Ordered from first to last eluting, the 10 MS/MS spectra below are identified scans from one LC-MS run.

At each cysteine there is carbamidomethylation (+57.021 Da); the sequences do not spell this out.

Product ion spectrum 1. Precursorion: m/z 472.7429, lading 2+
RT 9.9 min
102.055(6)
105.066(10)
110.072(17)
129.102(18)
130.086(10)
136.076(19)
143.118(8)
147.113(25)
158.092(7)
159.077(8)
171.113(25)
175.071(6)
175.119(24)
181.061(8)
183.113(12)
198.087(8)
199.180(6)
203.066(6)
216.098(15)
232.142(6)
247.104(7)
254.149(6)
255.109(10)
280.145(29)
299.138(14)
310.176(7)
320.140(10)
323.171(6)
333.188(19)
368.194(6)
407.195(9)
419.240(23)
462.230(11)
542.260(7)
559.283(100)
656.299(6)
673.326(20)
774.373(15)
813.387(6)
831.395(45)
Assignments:
- 175.12: y1
- 232.14: y2
- 333.19: y3
- 462.23: y4
- 559.28: y5
- 280.15: y5²⁺
- 673.33: y6
- 774.37: y7
- 831.40: y8
- 171.11: b2
- 158.09: y1-NH3
- 542.26: y5-NH3
- 656.30: y6-NH3
- 813.39: y8-H2O
- 407.20: y8-H2O²⁺
- 254.15: b3-H2O
- 368.19: b4-H2O
- 143.12: a2
- 159.08: int. GT
- 198.09: int. TN-H2O
- 216.10: int. TN
- 102.06: E immonium
Rank 1: IGTNPETGR, probability 99%
PTMs: none | Formula: C38H65N13O15 | Cleavages seen: 8 of 8 | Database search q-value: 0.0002 | Peptide ends: one end was not made by the enzyme | Order taken from the database: none

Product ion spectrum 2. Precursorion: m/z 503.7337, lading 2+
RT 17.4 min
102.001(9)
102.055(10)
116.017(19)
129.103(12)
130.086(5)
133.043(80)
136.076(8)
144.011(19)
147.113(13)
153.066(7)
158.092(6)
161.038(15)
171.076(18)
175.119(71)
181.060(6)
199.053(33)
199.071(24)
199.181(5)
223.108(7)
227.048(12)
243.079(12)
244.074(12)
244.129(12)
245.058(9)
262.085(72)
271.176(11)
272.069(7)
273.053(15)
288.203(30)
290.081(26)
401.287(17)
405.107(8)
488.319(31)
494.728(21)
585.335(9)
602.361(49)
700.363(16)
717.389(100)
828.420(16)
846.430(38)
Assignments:
- 175.12: y1
- 288.20: y2
- 401.29: y3
- 488.32: y4
- 602.36: y5
- 717.39: y6
- 846.43: y7
- 290.08: b2
- 405.11: b3
- 158.09: y1-NH3
- 271.18: y2-NH3
- 585.34: y5-NH3
- 700.36: y6-NH3
- 828.42: y7-H2O
- 272.07: b2-H2O
- 133.04: a1
- 262.09: a2
- 494.73: parent-H2O²⁺
- 102.06: E immonium
Rank 1: CEDNSLIR, probability 99%
PTMs: only the fixed ones | Formula: C39H67N13O16S | Cleavages seen: 7 of 7 | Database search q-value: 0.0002 | Peptide ends: one end was not made by the enzyme | Order taken from the database: none

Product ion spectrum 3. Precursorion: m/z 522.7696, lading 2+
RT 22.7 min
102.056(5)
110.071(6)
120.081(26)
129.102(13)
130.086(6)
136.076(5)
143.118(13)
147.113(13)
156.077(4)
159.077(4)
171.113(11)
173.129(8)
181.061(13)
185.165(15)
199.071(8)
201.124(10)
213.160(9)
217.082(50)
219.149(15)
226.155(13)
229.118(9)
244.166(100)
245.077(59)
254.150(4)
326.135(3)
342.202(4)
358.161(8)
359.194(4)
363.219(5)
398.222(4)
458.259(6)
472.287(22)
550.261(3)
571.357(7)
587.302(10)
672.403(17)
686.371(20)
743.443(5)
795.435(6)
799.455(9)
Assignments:
- 147.11: y1
- 244.17: y2
- 359.19: y3
- 458.26: y4
- 587.30: y5
- 686.37: y6
- 799.46: y7
- 245.08: b2
- 358.16: b3
- 129.10: y1-H2O
- 130.09: y1-NH3
- 226.16: y2-H2O
- 217.08: a2
- 185.17: int. IV-CO
- 201.12: int. VE-CO
- 213.16: int. IV
- 229.12: int. VE
- 342.20: int. EIV
- 102.06: E immonium
Rank 1: DEIVEVDPK isolated at M+1, probability 99%
PTMs: none | Formula: C45H74N10O18 | Cleavages seen: 7 of 8 | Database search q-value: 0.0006 | Order taken from the database: D1-E2

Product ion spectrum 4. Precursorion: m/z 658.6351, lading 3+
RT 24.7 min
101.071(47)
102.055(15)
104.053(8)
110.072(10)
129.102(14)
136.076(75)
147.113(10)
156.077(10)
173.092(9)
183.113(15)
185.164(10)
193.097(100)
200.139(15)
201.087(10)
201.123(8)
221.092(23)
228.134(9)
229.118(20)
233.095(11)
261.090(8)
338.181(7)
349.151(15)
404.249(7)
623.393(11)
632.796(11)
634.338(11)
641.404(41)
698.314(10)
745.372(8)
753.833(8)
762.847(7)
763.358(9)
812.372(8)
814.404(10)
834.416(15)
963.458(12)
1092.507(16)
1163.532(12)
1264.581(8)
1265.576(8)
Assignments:
- 147.11: y1
- 404.25: y3
- 634.34: y5
- 834.42: y7
- 963.46: y8
- 1092.51: y9
- 1163.53: y10
- 1264.58: y11
- 632.80: y11²⁺
- 698.31: y12²⁺
- 762.85: y13²⁺
- 812.37: y14²⁺
- 221.09: b2
- 349.15: b3
- 129.10: y1-H2O
- 745.37: y6-H2O
- 753.83: y13-H2O²⁺
- 193.10: a2
- 173.09: int. TA
- 200.14: int. QV-CO
- 201.09: int. AE
- 201.12: int. VE-CO
- 228.13: int. QV
- 229.12: int. VE
- 233.10: int. MT
- 261.09: int. EM
- 101.07: Q immonium
- 102.06: E immonium
- 104.05: M immonium
- 136.08: Y immonium
- 1265.58: y11 13C
Rank 1: GYQVEMTAEEAETEKEK isolated at M+2, probability 99%
PTMs: none | Formula: C82H130N20O34S | Cleavages seen: 12 of 16 | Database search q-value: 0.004 | Order taken from the database: G1-Y2, A11-E12, T13-E14, K15-E16

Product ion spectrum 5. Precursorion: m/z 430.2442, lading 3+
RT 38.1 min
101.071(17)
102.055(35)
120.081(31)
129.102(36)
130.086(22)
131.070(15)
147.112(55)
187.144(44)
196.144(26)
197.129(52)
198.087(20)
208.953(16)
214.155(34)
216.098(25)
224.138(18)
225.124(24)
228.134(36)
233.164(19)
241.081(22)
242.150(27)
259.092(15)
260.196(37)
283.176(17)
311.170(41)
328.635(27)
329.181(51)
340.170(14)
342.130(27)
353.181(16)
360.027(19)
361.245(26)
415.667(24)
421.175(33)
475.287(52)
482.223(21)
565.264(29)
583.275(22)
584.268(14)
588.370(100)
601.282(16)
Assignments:
- 147.11: y1
- 260.20: y2
- 361.25: y3
- 475.29: y4
- 588.37: y5
- 242.15: b2
- 601.28: b5
- 129.10: y1-H2O
- 130.09: y1-NH3
- 224.14: b2-H2O
- 225.12: b2-NH3
- 353.18: b3-H2O
- 482.22: b4-H2O
- 583.28: b5-H2O
- 101.07: a1
- 214.16: a2
- 198.09: int. NT-H2O
- 216.10: int. NT
- 228.13: int. LN
- 241.08: int. EE-H2O
- 259.09: int. EE
- 311.17: int. LNT-H2O
- 329.18: int. LNT
- 102.06: E immonium
Rank 1: QIEETVLNTIK isolated at M+1, probability 99%
PTMs: none | Formula: C56H98N14O20 | Cleavages seen: 7 of 10 | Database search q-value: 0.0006 | Order taken from the database: Q1-I2, E3-T5

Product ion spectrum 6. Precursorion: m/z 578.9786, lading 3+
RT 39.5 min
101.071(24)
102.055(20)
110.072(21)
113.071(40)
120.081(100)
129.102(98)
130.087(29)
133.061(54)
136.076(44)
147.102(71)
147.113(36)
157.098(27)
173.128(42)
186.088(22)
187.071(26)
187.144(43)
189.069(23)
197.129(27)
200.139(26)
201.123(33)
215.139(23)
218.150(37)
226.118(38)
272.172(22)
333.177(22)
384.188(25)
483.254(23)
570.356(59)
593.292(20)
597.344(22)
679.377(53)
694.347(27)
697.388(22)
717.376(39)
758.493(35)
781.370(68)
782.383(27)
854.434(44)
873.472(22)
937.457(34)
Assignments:
- 147.11: y1
- 218.15: y2
- 333.18: y3
- 593.29: y5
- 694.35: y6
- 781.37: y7
- 937.46: y9
- 197.13: b2
- 483.25: b5
- 697.39: b7
- 129.10: y1-H2O
- 130.09: y1-NH3
- 200.14: y2-H2O
- 201.12: y2-NH3
- 717.38: y7-CH4SO
- 873.47: y9-CH4SO
- 679.38: b7-H2O
- 384.19: int. PQSA
- 101.07: Q immonium
Rank 1: VPQSALTVGVSTIM[Oxidation]DAK isolated at M+2, probability 99%
PTMs: oxidation on M14 | Formula: C74H129N19O26S | Cleavages seen: 10 of 16 | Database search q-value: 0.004 | Order taken from the database: V1-P2, Q3-A5, L6-T7, G9-V10, I13-M14

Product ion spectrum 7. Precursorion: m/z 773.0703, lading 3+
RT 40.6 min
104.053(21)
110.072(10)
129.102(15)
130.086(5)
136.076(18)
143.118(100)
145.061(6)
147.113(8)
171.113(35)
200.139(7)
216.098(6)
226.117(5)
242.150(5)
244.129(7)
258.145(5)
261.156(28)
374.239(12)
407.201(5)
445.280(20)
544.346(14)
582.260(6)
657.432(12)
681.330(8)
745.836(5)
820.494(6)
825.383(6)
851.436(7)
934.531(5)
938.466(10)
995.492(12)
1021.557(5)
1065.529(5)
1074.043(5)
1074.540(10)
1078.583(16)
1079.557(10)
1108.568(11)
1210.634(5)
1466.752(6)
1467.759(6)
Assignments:
- 147.11: y1
- 261.16: y2
- 374.24: y3
- 445.28: y4
- 544.35: y5
- 657.43: y6
- 820.49: y7
- 934.53: y8
- 1021.56: y9
- 1078.58: y10
- 1466.75: y14
- 1074.04: y21²⁺
- 171.11: b2
- 258.15: b3
- 851.44: b9
- 938.47: b10
- 995.49: b11
- 1108.57: b12
- 129.10: y1-H2O
- 130.09: y1-NH3
- 244.13: y2-NH3
- 1065.53: y21-NH3²⁺
- 143.12: a2
- 145.06: int. SG
- 216.10: int. SGA
- 104.05: M immonium
- 110.07: H immonium
- 136.08: Y immonium
- 1074.54: y21²⁺ 13C
- 1467.76: y14 13C
Rank 1: GISGATQHVSGIMGSNYIVAINK, probability 99%
PTMs: none | Formula: C100H165N29O32S | Cleavages seen: 16 of 22 | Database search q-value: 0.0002 | Peptide ends: one end was not made by the enzyme | Order taken from the database: G1-I2, G4-V9

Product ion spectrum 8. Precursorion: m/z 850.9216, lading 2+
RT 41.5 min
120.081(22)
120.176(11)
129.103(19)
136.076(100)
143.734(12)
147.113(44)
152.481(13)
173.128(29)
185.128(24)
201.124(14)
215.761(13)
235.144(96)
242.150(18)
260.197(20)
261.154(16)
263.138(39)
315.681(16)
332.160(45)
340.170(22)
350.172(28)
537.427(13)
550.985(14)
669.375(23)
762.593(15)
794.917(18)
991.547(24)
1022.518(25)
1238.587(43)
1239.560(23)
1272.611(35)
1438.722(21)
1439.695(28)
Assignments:
- 147.11: y1
- 260.20: y2
- 1022.52: y8
- 1238.59: y10
- 1438.72: y12
- 263.14: b2
- 350.17: b3
- 129.10: y1-H2O
- 332.16: b3-H2O
- 235.14: a2
- 173.13: int. SI-CO
- 201.12: int. SI
- 136.08: Y immonium
Rank 1: YVSISEEEYNNILK, probability 90%
PTMs: none | Formula: C76H117N17O27 | Cleavages seen: 6 of 13 | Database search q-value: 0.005 | Order taken from the database: Y1-V2, S5-E6, E7-I12

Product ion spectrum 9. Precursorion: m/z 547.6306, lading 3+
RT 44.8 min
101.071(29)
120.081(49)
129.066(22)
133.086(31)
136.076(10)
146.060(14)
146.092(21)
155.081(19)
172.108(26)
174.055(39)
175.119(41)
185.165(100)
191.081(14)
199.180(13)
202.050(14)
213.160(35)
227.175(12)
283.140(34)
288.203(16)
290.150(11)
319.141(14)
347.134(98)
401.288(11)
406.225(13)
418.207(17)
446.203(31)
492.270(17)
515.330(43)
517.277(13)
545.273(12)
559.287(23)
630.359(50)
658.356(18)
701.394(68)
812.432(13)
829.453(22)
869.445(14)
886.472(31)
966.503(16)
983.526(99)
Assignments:
- 175.12: y1
- 288.20: y2
- 401.29: y3
- 515.33: y4
- 630.36: y5
- 701.39: y6
- 829.45: y7
- 886.47: y8
- 983.53: y9
- 492.27: y9²⁺
- 213.16: b2
- 559.29: b5
- 658.36: b6
- 812.43: b8
- 406.23: y7-H2O²⁺
- 869.45: y8-NH3
- 966.50: y9-NH3
- 185.17: a2
- 129.07: int. GA
- 155.08: int. PG
- 199.18: int. LL-CO
- 227.18: int. LL
- 283.14: int. PGQ
- 347.13: int. GAW[Dioxidation]
- 446.20: int. VGAW[Dioxidation]
- 101.07: Q immonium
Rank 1: IVGAW[Dioxidation]VPGQADNLLR, probability 85%
PTMs: dioxidation on W5 | Formula: C73H117N21O22 | Cleavages seen: 11 of 14 | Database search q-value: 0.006 | Order taken from the database: I1-V2, G3-W5

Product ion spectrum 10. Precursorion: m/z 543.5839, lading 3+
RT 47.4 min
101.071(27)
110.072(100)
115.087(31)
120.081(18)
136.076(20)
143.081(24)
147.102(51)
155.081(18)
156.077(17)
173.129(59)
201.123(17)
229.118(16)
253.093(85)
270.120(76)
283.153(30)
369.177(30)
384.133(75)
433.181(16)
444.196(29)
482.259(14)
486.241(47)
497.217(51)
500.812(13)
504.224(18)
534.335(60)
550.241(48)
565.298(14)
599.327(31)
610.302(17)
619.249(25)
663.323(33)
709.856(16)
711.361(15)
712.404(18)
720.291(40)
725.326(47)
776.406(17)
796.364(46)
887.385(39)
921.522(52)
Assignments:
- 270.12: y2
- 433.18: y3
- 504.22: y4
- 619.25: y5
- 720.29: y6
- 253.09: b2
- 384.13: b3
- 497.22: b4
- 610.30: b5
- 725.33: b6
- 796.36: b7
- 887.39: y8-NH3
- 444.20: y8-NH3²⁺
- 201.12: int. LD-CO
- 229.12: int. LD
- 110.07: H immonium
- 136.08: Y immonium
Rank 1: DHMILDALTDAYHN, probability 99%
PTMs: none | Formula: C70H105N19O24S | Cleavages seen: 11 of 13 | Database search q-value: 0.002 | Peptide ends: one end was not made by the enzyme | Order taken from the database: D1-H2, H13-N14

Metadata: Proteins were cut into peptides with trypsin. MS instrument: Q Exactive HF | fragmentation: HCD.